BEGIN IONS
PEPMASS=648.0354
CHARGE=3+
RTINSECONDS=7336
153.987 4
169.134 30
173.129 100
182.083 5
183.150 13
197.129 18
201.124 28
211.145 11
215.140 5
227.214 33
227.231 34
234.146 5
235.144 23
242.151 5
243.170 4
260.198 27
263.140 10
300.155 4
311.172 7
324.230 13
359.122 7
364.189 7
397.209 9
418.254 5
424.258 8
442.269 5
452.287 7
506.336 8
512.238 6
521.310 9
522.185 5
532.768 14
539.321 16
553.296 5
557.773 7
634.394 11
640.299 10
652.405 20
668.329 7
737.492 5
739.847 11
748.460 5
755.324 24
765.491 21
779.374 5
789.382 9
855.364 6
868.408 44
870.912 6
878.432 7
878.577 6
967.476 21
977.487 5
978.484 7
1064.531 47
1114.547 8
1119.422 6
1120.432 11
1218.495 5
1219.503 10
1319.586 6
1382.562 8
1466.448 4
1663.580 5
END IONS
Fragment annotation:
mz,ion
183.150,a(2)
211.145,b(2)
234.146,y(2)
324.230,b(3)
359.122,int DQD
397.209,y(3)
442.269,int ILQS
452.287,b(4)
512.238,y(4)
521.310,b(5)-H2O
522.185,int DQDY
532.768,y(9)^2+
539.321,b(5)
634.394,b(6)-H2O
640.299,y(5)
652.405,b(6)
668.329,int PVIDQD
737.492,a(7)
748.460,b(7)-NH3
755.324,y(6)
765.491,b(7)
868.408,y(7)
878.577,b(8)
967.476,y(8)
1064.531,y(9)
Candidate sequences:
1) PILQSLLLPVIDQDYSK	confident, 99%
Modified residues: none
Molecular formula: C90H148N20O27
Theoretical neutral mass: 1941.0823 Da
Error: +1.1 ppm
Share of listed intensity explained: 41%
Bond coverage: 14 of 16
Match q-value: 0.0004
Protein match: ER membrane protein complex subunit 1 (emc1, A0A8M9PDY1)
Location: 593-609
Observed mass: 1941.084 Da

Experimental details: The sample material stems from Danio rerio. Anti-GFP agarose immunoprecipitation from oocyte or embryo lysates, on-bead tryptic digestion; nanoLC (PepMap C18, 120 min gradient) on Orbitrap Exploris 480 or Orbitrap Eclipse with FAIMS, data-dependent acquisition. The proteins had been digested by trypsin. Which fragmentation method? HCD.